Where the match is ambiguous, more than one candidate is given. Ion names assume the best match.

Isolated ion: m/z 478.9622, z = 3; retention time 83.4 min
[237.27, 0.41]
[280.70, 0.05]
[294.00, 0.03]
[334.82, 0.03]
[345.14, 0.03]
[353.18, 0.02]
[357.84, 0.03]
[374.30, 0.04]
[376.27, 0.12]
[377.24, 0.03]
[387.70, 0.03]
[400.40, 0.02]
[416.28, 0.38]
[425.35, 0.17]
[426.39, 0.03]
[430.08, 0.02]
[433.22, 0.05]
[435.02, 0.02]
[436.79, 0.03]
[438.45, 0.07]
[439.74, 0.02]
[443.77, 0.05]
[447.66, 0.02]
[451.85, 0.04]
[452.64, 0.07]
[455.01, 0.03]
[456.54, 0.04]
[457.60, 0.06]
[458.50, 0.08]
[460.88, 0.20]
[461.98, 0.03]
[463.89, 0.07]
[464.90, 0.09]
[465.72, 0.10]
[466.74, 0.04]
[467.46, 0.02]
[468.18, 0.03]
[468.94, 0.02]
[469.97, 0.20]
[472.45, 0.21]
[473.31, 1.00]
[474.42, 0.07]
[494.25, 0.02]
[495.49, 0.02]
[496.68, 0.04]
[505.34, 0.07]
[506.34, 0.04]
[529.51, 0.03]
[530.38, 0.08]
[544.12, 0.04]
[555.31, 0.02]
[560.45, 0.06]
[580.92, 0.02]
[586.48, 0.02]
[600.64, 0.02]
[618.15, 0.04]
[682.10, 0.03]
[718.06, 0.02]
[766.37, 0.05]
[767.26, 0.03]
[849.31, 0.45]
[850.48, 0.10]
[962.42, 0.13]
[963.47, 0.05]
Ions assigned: 237.27 y2++ | 376.27 y1+ | 377.24 y1+ 13C | 416.28 b6-H2O++ | 425.35 b6++ | 465.72 y7++ | 473.31 y2+ | 474.42 y2+ 13C | 505.34 b2+ | 530.38 b8++ or y8-H2O++ | 586.48 y3+ | 849.31 b6+ | 850.48 b6+ 13C | 962.42 b7+ | 963.47 b7+ 13C
Peptide call: (tmt)-QFISSGLPK(tmt)
Reliability: confident, 98%
Modified residues: a TMT 6/10/11-plex tag on the N-terminus and a TMT 6/10/11-plex tag on K9
Formula: C61[13C]8H113N13[15N]2O17
Theoretical neutral mass: 1433.8648 Da
Precursor error: -0.0 ppm
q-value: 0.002
Taxon: Mus musculus
Peptide ends: one end was not made by the enzyme
Residues whose order the peaks leave open: Q1-F2, I3-G6

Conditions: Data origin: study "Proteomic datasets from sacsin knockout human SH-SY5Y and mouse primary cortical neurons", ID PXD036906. Origin (species): Mus musculus. Peptides were produced with trypsin as the protease. Fragmentation type: CID. Fragments were measured at unit resolution, so match them within 0.5 m/z.